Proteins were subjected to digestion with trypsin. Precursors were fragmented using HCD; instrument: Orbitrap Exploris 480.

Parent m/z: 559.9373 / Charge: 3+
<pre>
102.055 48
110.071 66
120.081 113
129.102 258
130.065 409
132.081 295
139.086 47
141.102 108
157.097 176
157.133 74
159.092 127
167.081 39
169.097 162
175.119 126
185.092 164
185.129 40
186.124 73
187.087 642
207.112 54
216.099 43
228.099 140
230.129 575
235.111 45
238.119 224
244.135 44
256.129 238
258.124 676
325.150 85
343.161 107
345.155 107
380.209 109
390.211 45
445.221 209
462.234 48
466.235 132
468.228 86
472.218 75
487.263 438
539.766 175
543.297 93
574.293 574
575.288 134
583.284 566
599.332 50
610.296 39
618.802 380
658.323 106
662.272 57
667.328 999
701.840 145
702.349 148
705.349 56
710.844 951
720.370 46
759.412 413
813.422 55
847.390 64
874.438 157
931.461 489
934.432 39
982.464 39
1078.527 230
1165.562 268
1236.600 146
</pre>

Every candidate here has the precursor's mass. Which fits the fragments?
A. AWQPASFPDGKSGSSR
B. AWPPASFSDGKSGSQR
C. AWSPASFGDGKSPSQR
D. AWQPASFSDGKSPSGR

C, peptide AWSPASFGDGKSPSQR. Matched ions (b and y): 3 for A, 5 for B, 20 for C and 3 for D.

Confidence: confident, 99%
Assignments:
ion	m/z
y1	175.119
y3	390.211
y4	487.263
y4 2+	244.135
y5	574.293
y7	759.412
y7 2+	380.209
y8	874.438
y9	931.461
y9 2+	466.235
y10	1078.527
y10 2+	539.766
y11	1165.562
y11 2+	583.284
y12	1236.600
y12 2+	618.802
y13 2+	667.328
y13 3+	445.221
y14 2+	710.844
b2	258.124
b3	345.155
y13-H2O 2+	658.323
y14-H2O 2+	701.840
a2	230.129
PA-CO internal	141.102
SP-CO internal	157.097
SP-H2O internal	167.081
PA internal	169.097
SP internal	185.092
GK internal	186.124
SQ internal	216.099
SPA-H2O internal	238.119
SPA internal	256.129
SPAS internal	343.161
immonium F	120.081
immonium W	159.092